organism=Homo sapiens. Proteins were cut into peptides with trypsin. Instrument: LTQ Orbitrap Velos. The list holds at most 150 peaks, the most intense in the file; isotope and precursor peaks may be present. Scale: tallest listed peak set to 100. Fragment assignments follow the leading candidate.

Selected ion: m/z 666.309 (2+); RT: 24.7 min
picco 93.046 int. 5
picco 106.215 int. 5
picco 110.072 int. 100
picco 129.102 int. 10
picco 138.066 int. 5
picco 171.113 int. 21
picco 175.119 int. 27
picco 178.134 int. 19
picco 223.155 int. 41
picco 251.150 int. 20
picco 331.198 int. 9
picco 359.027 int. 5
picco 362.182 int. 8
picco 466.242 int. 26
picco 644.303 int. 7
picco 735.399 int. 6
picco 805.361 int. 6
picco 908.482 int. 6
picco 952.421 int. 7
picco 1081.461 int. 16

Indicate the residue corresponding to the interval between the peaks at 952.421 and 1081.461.
A gap of 129.040 fits glutamate (E), residue mass 129.043.

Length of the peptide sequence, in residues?
Its length is 10 residues.

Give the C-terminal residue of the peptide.
That is arginine (R).

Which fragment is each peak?
110.072 imm. H
223.155 a2
175.119 y1
466.242 y3
251.150 b2
1081.461 y8
362.182 b3-H2O
952.421 y7
805.361 y6

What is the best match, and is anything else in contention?
- HLEFSHDQYR (0.99)

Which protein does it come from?
N-acetylneuraminate-9-phosphate synthase (NANS, Q9NR45), residues 87 to 96.

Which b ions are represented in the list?
b2.

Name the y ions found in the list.
y1, y3, y6, y7 and y8.